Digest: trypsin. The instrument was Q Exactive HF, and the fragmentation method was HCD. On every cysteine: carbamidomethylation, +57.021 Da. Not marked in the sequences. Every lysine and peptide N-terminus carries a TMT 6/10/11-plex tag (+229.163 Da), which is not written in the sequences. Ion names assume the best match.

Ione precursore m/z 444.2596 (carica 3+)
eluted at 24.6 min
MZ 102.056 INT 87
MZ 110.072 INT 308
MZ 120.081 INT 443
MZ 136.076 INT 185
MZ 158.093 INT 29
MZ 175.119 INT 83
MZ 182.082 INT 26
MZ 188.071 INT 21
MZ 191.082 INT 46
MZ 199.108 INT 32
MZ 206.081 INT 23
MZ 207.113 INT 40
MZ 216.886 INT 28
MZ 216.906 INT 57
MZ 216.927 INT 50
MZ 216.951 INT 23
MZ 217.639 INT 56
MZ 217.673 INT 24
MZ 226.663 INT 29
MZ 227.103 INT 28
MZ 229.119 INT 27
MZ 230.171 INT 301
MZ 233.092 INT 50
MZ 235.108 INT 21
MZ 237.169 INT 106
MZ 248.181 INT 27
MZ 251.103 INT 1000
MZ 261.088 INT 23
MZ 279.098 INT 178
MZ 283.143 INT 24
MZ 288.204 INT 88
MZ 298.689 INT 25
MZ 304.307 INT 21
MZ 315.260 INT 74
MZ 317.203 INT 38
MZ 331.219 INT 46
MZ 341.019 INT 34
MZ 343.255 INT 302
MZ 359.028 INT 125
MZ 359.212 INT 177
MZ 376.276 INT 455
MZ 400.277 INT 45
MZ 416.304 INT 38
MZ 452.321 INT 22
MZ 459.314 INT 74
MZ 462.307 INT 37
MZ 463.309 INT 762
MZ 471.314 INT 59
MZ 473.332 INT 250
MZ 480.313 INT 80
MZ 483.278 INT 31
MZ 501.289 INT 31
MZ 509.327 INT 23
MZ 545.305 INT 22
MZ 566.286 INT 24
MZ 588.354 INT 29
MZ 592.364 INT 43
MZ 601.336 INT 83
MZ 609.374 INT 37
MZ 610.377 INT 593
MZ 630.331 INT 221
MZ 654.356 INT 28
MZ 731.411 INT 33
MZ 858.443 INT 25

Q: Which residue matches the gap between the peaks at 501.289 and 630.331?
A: The gap equals 129.042 and corresponds to glutamate (E), which has a residue mass of 129.043.

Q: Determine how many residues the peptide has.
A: Number of residues: 8.

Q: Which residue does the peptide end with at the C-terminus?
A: Lysine, K.

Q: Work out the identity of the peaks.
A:
376.276 y1 +K
473.332 y2 +P
237.169 y2++
588.354 y3 +D
317.203 b1 +S
501.289 b3 +PS
630.331 b4 +E
858.443 b6 +ID
483.278 b3-H2O
102.056 immonium E
230.171 tag ion

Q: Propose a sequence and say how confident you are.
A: SPSEIDPK
Chance of being right: 0.99

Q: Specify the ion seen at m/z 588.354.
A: m/z 588.354 represents y3, namely the last 3 residues (DPK), charge 1+.

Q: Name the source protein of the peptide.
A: Constitutive coactivator of peroxisome proliferator-activated receptor gamma (Fam120b, A0A0G2K8J8), residues 410 to 417 (shared; other genes: 1).

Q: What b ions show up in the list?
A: b1, b3, b4 and b6.

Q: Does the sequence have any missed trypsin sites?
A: No.